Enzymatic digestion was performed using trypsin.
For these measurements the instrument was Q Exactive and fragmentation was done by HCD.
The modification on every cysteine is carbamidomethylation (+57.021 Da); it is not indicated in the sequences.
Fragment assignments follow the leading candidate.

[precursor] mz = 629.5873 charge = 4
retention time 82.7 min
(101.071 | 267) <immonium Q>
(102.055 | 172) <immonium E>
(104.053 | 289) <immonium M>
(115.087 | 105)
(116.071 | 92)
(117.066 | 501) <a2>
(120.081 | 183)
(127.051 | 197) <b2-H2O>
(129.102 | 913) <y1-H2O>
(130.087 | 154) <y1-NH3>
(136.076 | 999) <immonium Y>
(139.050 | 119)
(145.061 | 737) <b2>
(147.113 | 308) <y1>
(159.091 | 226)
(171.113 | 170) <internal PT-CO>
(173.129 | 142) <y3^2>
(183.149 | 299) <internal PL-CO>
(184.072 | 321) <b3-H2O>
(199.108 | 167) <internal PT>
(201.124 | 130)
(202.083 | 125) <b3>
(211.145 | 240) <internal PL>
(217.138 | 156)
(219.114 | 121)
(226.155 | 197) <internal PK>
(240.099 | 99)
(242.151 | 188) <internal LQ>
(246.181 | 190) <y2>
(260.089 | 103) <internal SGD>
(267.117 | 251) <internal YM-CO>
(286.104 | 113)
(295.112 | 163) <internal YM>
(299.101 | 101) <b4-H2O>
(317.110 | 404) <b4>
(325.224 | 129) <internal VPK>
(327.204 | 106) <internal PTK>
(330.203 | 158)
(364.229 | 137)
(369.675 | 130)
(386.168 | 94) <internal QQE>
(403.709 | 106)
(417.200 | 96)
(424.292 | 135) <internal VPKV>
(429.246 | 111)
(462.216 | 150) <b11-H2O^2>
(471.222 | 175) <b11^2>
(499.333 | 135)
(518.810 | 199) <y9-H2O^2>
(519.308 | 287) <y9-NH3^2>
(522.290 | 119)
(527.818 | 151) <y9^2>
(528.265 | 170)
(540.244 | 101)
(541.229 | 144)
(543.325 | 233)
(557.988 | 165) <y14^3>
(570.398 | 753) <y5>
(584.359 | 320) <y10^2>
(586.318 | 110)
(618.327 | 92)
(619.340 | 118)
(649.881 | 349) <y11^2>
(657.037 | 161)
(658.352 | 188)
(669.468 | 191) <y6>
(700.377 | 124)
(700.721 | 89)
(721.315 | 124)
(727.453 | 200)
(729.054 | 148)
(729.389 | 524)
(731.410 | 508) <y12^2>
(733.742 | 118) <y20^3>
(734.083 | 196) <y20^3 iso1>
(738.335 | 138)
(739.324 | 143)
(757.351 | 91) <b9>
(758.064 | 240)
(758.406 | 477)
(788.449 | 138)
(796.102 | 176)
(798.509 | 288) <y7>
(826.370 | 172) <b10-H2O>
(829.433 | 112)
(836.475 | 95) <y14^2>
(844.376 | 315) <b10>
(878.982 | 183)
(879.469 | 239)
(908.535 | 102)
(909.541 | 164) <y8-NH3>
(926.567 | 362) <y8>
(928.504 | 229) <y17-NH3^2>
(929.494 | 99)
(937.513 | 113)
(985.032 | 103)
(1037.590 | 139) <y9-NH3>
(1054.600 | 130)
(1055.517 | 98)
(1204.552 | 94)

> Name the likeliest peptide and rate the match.
* GSGDPTKGGSPLYMLQQEVPKVVK (near certain)

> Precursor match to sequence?
A theoretical m/z of 629.5861 puts the error at +1.9 ppm.